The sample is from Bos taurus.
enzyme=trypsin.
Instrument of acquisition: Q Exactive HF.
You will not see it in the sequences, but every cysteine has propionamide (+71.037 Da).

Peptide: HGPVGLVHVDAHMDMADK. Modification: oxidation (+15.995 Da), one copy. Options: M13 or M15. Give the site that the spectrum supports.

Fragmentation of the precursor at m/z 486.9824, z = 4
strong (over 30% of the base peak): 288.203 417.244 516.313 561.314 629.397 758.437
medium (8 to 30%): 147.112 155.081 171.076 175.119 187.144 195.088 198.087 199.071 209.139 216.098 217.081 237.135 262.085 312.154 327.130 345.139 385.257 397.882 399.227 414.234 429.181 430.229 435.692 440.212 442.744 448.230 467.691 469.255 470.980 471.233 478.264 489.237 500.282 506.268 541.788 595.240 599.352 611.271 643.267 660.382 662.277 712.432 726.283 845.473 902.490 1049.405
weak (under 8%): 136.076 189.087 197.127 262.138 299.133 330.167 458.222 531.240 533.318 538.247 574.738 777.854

M15, not M13, is consistent with b14+++ at 489.237 and y5 at 595.240. The location is M15: HGPVGLVHVDAHMDM[+15.9949]ADK.

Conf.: very likely, 95%
Fragment annotation: 561.314 = b6; 195.088 = b2; 660.382 = b7; 448.230 = b5; 506.268 = b10++; 471.233 = precursor-CH4SO++++ isotope; 147.112 = y1; 541.788 = b11++; 399.227 = b8++; 489.237 = b14+++; 726.283 = y6; 611.271 = y11-CH4SO++; 643.267 = y11++; 662.277 = y6-CH4SO; 467.691 = y8++; 470.980 = precursor-CH4SO++++; 429.181 = y11+++; 595.240 = y5; 435.692 = y8-CH4SO++; 1049.405 = y9; 262.138 = y2; 538.247 = b15+++; 533.318 = a6; 777.854 = y14++; 574.738 = y10++; 531.240 = y5-CH4SO
Probably co-isolated: AGSELVELR [z=2] - 175.119 = y1; 216.098 = b3; 288.203 = y2; 345.139 = b4; 417.244 = y3; 458.222 = b5; 516.313 = y4; 629.397 = y5; 758.437 = y6; 845.473 = y7; 902.490 = y8